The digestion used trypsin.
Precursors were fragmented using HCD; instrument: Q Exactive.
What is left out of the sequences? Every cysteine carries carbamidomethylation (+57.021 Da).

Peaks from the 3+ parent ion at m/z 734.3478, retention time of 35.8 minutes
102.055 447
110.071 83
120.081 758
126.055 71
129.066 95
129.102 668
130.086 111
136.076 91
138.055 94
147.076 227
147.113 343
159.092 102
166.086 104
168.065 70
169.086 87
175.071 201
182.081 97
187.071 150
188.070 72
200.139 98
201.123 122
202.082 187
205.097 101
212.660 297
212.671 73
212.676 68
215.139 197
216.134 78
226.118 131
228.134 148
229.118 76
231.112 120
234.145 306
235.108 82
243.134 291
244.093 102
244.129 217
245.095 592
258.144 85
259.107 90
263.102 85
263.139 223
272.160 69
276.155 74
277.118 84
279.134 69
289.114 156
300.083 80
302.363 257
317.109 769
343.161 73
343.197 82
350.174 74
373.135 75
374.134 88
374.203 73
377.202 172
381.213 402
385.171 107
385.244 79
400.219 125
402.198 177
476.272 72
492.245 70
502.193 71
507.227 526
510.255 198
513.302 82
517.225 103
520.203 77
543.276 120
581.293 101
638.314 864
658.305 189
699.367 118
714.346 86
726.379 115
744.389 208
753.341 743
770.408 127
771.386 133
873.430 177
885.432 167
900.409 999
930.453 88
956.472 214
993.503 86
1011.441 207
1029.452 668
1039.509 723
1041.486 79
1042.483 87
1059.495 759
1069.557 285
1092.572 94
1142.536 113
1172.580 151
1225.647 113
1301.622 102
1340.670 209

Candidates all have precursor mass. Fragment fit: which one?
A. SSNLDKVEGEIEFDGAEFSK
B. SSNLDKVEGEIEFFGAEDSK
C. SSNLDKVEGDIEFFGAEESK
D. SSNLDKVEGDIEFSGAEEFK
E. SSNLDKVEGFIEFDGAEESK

The answer is SSNLDKVEGEIEFDGAEFSK, option A. Tally of matched b and y ions: 20 for A, 16 for B, 10 for C, 9 for D and 11 for E.

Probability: 0.99
Ion assignments:
ion	m/z
y(1)	147.11
y(2)	234.15
y(3)	381.21
y(4)	510.26
y(5)	581.29
y(6)	638.31
y(7)	753.34
y(8)	900.41
y(9)	1029.45
y(10)	1142.54
b(2)	175.07
b(3)	289.11
b(4)	402.20
b(5)	517.23
b(7)	744.39
b(8)	873.43
b(9)	930.45
b(10)	1059.50
b(11)	1172.58
b(12)	1301.62
y(1)-H2O	129.10
y(1)-NH3	130.09
y(2)-H2O	216.13
y(4)-H2O	492.25
y(9)-H2O	1011.44
b(4)-NH3	385.17
b(7)-H2O	726.38
b(10)-H2O	1041.49
a(2)	147.08
a(4)	374.20
int. GA	129.07
int. EG	187.07
int. NL-CO	200.14
int. LD-CO	201.12
int. SN	202.08
int. EI-CO	215.14
int. NL	228.13
int. LD	229.12
int. FS	235.11
int. EI	243.13
int. DGA	244.09
int. DK	244.13
int. EF-H2O	259.11
int. FD	263.10
int. EF	277.12
int. NLD	343.16
int. DKV	343.20
int. DGAE	373.14
imm E	102.06
imm F	120.08
b(10)-H2O isotope	1042.48